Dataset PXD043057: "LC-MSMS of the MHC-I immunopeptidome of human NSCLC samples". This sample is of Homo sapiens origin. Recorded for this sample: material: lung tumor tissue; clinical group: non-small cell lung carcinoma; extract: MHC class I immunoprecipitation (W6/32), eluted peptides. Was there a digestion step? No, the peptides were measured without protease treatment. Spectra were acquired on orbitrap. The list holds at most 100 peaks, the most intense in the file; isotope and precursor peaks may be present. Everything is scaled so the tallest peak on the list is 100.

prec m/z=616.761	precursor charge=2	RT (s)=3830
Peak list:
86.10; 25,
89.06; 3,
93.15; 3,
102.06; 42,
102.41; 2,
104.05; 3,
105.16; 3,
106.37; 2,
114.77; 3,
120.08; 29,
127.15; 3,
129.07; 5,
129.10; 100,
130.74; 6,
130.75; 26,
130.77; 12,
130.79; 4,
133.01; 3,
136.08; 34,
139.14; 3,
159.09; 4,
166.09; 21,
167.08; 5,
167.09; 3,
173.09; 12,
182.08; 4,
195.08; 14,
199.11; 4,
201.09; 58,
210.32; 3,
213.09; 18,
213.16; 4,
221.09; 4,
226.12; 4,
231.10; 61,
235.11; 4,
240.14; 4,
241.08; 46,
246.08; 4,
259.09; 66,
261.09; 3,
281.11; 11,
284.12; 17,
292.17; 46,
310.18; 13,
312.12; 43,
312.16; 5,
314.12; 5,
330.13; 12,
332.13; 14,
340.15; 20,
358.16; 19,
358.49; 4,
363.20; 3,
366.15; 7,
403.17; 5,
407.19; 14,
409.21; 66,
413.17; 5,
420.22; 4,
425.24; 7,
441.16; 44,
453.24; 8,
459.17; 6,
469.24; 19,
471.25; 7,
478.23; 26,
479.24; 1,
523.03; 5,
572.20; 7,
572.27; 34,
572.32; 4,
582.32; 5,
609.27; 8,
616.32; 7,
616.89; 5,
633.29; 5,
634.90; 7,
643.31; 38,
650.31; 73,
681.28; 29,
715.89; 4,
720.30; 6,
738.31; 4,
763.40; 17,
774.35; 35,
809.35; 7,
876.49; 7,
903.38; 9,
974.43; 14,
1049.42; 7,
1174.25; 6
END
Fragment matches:
166.09,y(1)
281.11,y(2)
409.21,y(3)
572.27,y(4)
643.31,y(5)
774.35,y(6)
903.38,y(7)
974.43,y(8)
259.09,b(2)
330.13,b(3)
459.17,b(4)
241.08,b(2)-H2O
312.12,b(3)-H2O
441.16,b(4)-H2O
572.20,b(5)-H2O
1049.42,b(9)-H2O
102.06,a(1)
231.10,a(2)
173.09,int EA-CO
201.09,int EA
235.11,int AY
261.09,int EM
292.17,int YK
314.12,int AEM-H2O
332.13,int AEM
363.20,int AYK
366.15,int MAY
403.17,int AEMA
407.19,int YKD
478.23,int AYKD
104.05,M immonium
120.08,F immonium
136.08,Y immonium
167.09,y(1) isotope
479.24,int AYKD isotope
Sequences that fit:
* EEAEMAYKDF 0.99
Theoretical neutral mass: 1231.5067 Da; Explained intensity: 58%; Source protein: Polymeric immunoglobulin receptor (PIGR, P01833); Residues: 737-746; Residues whose order the peaks leave open: none
Probably co-isolated: EEVLIPDQKY (2+), giving y(1) 182.08, y(2) 310.18, b(3) 358.16, b(4) 471.25, y(5) 650.31, y(6) 763.40, y(7) 876.49